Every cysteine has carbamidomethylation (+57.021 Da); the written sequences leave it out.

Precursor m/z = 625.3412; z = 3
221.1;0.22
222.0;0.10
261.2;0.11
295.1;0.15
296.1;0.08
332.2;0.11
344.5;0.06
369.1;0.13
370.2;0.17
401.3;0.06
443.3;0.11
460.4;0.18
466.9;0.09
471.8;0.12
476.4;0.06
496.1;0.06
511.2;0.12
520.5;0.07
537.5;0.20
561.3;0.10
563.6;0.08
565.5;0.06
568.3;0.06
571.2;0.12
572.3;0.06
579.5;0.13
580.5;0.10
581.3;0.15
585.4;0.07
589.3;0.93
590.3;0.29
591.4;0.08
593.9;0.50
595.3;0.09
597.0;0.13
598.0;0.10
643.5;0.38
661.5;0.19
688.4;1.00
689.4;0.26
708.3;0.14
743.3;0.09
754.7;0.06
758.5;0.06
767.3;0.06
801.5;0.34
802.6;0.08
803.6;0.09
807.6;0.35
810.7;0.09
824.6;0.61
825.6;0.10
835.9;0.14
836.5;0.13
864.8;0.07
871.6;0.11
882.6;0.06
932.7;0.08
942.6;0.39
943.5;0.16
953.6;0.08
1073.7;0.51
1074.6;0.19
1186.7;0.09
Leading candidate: LLYEAAPLAMLVEQAGGK [0.99]
Modified residues: none
Elemental formula: C85H140N20O25S
Theoretical neutral mass: 1873.0019 Da
Explained intensity: 64%
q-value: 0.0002
From protein: fructose-bisphosphatase (TCDM_05648, V5AY67)
Position in protein: 279-296
Taxon: Trypanosoma cruzi
Order taken from the database: E4-A6, G17-K18
Assigned peaks: 688.4: y7, 589.3: y6, 824.6: y16(2+), 1073.7: b10, 593.9: b11(2+), 942.6: b9, 807.6: b15(2+), 801.5: y8, 689.4: y7 isotope, 537.5: b10(2+), 661.5: b6, 1074.6: b10 isotope, 460.4: y5, 943.5: b9 isotope, 708.3: b13(2+), 835.9: b16(2+), 471.8: b9(2+), 332.2: y4, 871.6: b8, 261.2: y3, 466.9: y9(2+), 1186.7: b11, 743.3: y15(2+), 802.6: y8 isotope, 932.7: y9, 758.5: b7, 401.3: y8(2+)

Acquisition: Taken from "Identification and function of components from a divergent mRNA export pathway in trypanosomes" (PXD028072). Organism of origin: Trypanosoma cruzi Dm28c. Sample details: strain: Dm28c; genotype: wild type. Digestion protease: trypsin. The peptides were measured on LTQ Orbitrap XL ETD. MS2 resolution: low (0.5 m/z tolerance).